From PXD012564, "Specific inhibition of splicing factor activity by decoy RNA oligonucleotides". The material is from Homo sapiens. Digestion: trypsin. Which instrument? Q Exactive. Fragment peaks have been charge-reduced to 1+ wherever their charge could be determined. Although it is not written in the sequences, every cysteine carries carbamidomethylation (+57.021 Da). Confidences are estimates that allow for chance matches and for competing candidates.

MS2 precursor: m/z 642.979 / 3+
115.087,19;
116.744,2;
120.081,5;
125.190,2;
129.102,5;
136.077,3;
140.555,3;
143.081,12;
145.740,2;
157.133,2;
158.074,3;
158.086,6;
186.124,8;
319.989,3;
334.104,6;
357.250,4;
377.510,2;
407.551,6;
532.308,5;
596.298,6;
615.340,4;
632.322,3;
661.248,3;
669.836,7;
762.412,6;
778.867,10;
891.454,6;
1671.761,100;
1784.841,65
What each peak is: y15+ at 1671.761, y16+ +L at 1784.841, b2+ +AA at 143.081, y1-H2O+ at 129.102, a2+ at 115.087
Proposed peptide: AALRGGPEDAEVEVEPCK
Chance of being right: 60%
Precursor neutral mass: 1925.915 Da